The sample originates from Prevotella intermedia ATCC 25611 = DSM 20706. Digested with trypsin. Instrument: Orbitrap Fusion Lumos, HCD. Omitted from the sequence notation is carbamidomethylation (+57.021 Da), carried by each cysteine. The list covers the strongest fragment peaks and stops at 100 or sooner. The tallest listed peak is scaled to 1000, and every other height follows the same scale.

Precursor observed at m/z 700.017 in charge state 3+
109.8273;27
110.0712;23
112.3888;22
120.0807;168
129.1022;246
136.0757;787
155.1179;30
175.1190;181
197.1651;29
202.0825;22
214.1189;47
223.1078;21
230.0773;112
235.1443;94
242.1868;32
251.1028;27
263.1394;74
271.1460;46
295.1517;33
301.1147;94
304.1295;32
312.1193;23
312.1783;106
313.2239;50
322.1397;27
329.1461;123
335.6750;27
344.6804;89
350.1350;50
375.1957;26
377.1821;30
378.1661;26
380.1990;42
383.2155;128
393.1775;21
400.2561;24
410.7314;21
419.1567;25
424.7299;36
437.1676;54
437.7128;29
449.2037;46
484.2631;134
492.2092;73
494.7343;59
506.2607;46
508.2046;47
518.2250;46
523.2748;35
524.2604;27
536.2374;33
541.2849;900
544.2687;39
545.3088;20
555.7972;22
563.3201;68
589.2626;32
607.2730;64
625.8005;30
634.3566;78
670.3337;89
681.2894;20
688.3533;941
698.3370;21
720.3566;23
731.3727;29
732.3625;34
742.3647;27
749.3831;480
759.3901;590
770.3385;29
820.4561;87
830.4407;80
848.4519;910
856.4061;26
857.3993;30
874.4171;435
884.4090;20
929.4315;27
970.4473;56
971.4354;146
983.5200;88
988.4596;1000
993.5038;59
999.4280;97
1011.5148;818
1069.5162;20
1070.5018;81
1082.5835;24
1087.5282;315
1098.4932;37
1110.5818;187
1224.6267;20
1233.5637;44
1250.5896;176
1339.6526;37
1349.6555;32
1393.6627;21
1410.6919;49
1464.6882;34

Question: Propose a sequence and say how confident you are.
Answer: {"KLASYADVYVNDAFGTAHR": 0.99}

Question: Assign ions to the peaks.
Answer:
- H immonium, 110.0712
- F immonium, 120.0807
- Y immonium, 136.0757
- y1, 175.1190
- internal ND-CO, 202.0825
- internal VN, 214.1189
- internal SY-CO, 223.1078
- internal ND, 230.0773
- internal VY-CO, 235.1443
- b2, 242.1868
- internal SY, 251.1028
- internal VY, 263.1394
- y5 2+, 271.1460
- y2-NH3, 295.1517
- internal NDA, 301.1147
- internal ASY-H2O, 304.1295
- y2, 312.1783
- b3, 313.2239
- internal ASY, 322.1397
- internal VND, 329.1461
- y6-H2O 2+, 335.6750
- y6 2+, 344.6804
- internal YAD, 350.1350
- b7 2+, 375.1957
- internal YVN, 377.1821
- internal DVY, 378.1661
- y7 2+, 380.1990
- y3, 383.2155
- internal ASYA, 393.1775
- b4, 400.2561
- b8 2+, 424.7299
- internal SYAD, 437.1676
- y8 2+, 437.7128
- internal YADV, 449.2037
- y4, 484.2631
- internal YVND, 492.2092
- y9 2+, 494.7343
- b9 2+, 506.2607
- y5-H2O, 523.2748
- y5-NH3, 524.2604
- y5, 541.2849
- y10 2+, 544.2687
- b5-H2O, 545.3088
- b10 2+, 555.7972
- b5, 563.3201
- y11 2+, 625.8005
- b6, 634.3566
- b12 2+, 670.3337
- y6, 688.3533
- b7-H2O, 731.3727
- b7-NH3, 732.3625
- y7-NH3, 742.3647
- b7, 749.3831
- y7, 759.3901
- a8, 820.4561
- b8-H2O, 830.4407
- b8, 848.4519
- y8-H2O, 856.4061
- y8-NH3, 857.3993
- y8, 874.4171
- y16-H2O 2+, 884.4090
- y9-H2O, 970.4473
- y9-NH3, 971.4354
- a9, 983.5200
- y9, 988.4596
- b9-H2O, 993.5038
- b9, 1011.5148
- y10-H2O, 1069.5162
- y10-NH3, 1070.5018
- a10, 1082.5835
- y10, 1087.5282
- b10, 1110.5818
- b11, 1224.6267
- y11-NH3, 1233.5637
- y11, 1250.5896
- b12, 1339.6526
- y12, 1349.6555
- b13-NH3, 1393.6627
- b13, 1410.6919
- y13, 1464.6882

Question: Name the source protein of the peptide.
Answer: Phosphoglycerate kinase (pgk, A0A2D3L615), residues 150 to 168.

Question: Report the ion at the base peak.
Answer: m/z 988.4596 is y9: the last 9 residues (NDAFGTAHR), charge 1+.